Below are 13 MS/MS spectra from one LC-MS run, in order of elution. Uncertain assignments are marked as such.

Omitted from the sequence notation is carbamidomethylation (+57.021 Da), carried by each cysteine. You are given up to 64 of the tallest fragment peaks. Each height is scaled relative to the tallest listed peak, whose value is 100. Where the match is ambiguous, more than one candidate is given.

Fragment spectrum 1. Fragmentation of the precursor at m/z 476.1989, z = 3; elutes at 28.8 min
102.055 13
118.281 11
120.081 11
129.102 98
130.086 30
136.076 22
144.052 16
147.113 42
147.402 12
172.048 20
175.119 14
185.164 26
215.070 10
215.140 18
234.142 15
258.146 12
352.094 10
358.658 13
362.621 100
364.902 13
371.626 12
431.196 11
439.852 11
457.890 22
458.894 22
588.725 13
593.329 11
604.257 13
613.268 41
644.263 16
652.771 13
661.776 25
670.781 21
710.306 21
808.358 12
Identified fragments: nothing assigned
Leading candidate: no peptide assigned

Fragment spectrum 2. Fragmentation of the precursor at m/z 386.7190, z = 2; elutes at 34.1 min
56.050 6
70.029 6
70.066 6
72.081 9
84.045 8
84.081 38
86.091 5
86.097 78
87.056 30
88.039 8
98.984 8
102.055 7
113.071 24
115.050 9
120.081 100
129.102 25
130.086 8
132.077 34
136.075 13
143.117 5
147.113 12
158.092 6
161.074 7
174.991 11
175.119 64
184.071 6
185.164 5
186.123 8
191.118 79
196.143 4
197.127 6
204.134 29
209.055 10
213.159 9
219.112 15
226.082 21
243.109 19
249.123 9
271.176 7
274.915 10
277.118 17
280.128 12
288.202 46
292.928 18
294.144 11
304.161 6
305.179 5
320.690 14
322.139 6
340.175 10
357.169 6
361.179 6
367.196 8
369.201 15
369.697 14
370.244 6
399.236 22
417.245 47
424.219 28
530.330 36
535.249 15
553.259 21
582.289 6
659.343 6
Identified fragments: nothing assigned
Leading candidate: unassigned

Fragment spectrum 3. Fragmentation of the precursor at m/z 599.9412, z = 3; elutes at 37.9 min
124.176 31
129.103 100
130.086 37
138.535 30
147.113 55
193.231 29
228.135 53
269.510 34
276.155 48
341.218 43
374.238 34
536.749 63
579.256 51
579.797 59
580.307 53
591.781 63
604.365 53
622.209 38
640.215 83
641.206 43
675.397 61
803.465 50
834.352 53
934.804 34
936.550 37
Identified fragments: nothing assigned
Leading candidate: not identified

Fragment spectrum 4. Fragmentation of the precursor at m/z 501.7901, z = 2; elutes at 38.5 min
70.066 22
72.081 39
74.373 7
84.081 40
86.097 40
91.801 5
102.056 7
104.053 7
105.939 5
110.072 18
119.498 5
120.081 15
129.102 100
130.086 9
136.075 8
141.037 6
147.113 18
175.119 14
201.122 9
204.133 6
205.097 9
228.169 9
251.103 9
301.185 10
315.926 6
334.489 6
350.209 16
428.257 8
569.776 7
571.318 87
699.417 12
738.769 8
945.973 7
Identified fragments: 175.119: y1 +R; 571.318: y5; 428.257: y8++ +GVK; 205.097: b2 +FG; 699.417: b7; 350.209: b7++; 228.169: internal VK; 70.066: immonium P; 72.081: immonium V; 84.081: immonium K-NH3; 86.097: immonium L/I; 102.056: immonium E; 120.081: immonium F
Leading candidate: FGVKPGIER
Estimated confidence: highly likely, 85%
Not ruled out: none
Elemental formula: C46H75N13O12 | Mass error: -0.2 ppm | Backbone bonds with an ion: 5 of 8

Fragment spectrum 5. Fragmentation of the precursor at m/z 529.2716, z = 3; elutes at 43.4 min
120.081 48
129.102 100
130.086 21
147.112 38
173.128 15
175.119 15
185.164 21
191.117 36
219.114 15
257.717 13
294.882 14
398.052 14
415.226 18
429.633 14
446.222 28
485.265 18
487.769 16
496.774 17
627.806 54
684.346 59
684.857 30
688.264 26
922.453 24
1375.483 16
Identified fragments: 147.112: y1 +K; 446.222: y4 +PSD; 627.806: y11++; 684.346: y12++ +I; 219.114: b2 +AF; 129.102: y1-H2O; 130.086: y1-NH3; 191.117: a2; 120.081: immonium F
Leading candidate: AFISLREGHEPSDK
Estimated confidence: highly likely, 90%
Not ruled out: none
Elemental formula: C69H108N20O23 | Mass error: +2.1 ppm | Backbone bonds with an ion: 4 of 13

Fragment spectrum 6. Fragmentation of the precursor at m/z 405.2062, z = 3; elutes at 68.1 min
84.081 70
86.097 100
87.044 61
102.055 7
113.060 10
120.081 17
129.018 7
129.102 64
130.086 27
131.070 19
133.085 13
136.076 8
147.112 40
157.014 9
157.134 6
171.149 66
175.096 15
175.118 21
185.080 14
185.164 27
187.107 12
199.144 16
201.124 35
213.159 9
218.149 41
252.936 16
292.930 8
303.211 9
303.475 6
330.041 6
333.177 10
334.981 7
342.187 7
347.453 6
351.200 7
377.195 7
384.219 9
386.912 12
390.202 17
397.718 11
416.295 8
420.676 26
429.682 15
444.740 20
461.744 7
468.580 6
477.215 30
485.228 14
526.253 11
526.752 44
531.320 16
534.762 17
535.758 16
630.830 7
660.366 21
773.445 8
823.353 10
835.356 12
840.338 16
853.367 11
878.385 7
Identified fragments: nothing assigned
Leading candidate: unknown

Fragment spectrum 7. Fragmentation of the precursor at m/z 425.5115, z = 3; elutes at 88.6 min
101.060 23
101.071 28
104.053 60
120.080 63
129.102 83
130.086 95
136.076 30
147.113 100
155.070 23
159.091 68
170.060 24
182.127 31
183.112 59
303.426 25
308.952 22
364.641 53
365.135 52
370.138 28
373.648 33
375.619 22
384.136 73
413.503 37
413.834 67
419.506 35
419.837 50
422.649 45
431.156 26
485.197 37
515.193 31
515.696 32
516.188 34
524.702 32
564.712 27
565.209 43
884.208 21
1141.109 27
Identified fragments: nothing assigned
Leading candidate: none found

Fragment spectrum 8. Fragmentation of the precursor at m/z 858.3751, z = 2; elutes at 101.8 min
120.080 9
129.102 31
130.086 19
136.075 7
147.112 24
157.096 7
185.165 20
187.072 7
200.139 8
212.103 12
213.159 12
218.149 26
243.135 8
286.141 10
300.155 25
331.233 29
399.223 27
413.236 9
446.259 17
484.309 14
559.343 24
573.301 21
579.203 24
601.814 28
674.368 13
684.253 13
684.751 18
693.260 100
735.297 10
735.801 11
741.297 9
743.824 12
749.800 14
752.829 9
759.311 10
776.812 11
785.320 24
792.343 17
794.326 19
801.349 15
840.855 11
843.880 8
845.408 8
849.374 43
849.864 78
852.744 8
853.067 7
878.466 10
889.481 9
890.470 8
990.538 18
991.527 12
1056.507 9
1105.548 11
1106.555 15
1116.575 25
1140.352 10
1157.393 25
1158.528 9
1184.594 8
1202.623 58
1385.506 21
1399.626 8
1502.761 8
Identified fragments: nothing assigned
Leading candidate: no peptide assigned

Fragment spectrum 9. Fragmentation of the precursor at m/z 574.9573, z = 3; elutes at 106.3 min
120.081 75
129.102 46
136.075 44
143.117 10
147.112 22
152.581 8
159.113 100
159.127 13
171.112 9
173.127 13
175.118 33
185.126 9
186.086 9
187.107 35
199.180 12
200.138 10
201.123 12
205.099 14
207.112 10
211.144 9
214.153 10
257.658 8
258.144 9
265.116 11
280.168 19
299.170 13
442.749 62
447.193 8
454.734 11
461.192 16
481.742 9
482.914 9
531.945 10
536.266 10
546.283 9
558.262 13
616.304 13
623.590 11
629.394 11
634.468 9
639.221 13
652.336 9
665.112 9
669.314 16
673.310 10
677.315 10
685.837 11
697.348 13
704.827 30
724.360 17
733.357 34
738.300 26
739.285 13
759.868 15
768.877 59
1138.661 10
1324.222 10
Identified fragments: nothing assigned
Leading candidate: no confident match

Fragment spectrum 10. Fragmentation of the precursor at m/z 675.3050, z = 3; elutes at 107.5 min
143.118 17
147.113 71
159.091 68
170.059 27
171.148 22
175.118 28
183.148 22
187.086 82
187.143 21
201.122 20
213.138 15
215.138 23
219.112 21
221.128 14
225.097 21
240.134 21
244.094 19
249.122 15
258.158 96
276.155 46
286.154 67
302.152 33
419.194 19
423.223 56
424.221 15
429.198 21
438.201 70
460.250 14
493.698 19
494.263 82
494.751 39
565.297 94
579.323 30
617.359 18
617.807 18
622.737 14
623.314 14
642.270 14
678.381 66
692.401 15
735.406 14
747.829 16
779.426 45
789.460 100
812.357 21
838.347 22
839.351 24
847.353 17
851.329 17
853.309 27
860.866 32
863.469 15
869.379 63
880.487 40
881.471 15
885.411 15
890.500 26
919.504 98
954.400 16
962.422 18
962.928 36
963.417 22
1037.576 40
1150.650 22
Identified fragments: nothing assigned
Leading candidate: unassigned

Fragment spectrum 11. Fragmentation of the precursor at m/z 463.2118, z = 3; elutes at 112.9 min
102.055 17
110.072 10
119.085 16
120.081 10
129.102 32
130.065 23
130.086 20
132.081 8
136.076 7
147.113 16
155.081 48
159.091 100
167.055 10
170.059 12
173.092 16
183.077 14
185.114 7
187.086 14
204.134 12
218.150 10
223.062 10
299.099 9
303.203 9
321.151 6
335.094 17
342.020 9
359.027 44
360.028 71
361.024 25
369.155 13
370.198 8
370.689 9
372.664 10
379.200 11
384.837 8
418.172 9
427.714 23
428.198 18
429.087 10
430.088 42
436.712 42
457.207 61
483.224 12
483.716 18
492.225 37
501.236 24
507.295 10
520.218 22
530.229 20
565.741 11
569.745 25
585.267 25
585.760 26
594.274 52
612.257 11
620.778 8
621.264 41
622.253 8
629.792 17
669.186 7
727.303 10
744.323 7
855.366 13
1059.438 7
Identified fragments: nothing assigned
Leading candidate: unassigned

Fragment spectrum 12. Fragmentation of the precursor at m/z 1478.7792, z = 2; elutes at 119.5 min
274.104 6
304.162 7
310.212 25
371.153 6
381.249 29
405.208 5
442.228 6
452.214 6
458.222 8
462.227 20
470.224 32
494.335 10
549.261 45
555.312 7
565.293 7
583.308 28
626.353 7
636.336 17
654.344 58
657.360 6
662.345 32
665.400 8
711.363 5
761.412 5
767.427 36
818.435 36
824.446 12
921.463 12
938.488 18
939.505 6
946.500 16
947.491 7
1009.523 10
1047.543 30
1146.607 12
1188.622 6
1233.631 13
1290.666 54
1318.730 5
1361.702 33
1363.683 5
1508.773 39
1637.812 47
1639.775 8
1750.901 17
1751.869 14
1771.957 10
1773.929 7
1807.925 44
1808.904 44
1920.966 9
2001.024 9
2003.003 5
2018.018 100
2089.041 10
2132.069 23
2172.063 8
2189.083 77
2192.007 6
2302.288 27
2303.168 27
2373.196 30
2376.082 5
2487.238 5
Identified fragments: 304.162: y2 +ER; 405.208: y3 +T; 462.227: y4 +G; 549.261: y5 +S; 662.345: y6 +I; 761.412: y7 +V; 818.435: y8 +G; 946.500: y9 +Q; 1047.543: y10 +T; 1146.607: y11 +V; 1233.631: y12 +S; 1290.666: y13 +G; 1361.702: y14 +A; 1508.773: y15 +F; 1637.812: y16 +E; 1750.901: y17 +L; 1807.925: y18 +G; 1920.966: y19 +L; 2018.018: y20 +P; 1009.523: y20++; 2132.069: y21 +N; 2189.083: y22 +G; 2373.196: y24 +AI; 274.104: b3 +SGE; 371.153: b4 +P; 470.224: b5 +V; 583.308: b6 +I; 654.344: b7 +A; 767.427: b8 +I; 824.446: b9 +G; 938.488: b10 +N; 1318.730: b14; 2001.024: y20-NH3; 2172.063: y22-NH3; 452.214: b5-H2O; 565.293: b6-H2O; 636.336: b7-H2O; 921.463: b10-NH3; 1188.622: b13-NH3; 442.228: a5; 555.312: a6; 626.353: a7; 310.212: internal PVI; 381.249: internal PVIA; 494.335: internal PVIAI; 657.360: internal PLGLEF
Leading candidate: SGEPVIAIGNPLGLEFAGSVTQGVISGTER with an M+1 precursor
Estimated confidence: highly likely, 90%
Not ruled out: none
Elemental formula: C129H211N35O44 | Backbone bonds with an ion: 26 of 29

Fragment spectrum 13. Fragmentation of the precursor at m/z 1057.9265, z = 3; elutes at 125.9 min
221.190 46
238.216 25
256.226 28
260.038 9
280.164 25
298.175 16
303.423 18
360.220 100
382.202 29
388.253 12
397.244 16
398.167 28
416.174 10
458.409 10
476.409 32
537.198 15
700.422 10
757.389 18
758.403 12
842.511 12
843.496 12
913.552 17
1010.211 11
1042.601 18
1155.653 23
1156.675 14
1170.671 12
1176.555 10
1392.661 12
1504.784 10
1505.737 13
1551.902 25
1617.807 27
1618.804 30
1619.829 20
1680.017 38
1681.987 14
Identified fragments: nothing assigned
Leading candidate: unidentified

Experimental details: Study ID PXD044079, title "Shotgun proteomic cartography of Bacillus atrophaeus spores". The sample was taken from Bacillus atrophaeus ATCC 9372. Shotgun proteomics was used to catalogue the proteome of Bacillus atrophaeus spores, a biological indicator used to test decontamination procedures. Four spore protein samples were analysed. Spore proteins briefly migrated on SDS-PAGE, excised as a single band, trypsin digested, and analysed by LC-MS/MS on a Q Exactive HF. Conditions of this sample: strain: ATCC 9372; material: spores; extract: SDS-PAGE single band, trypsin digest. Digestion protease: trypsin. Analysis was carried out on Q Exactive HF.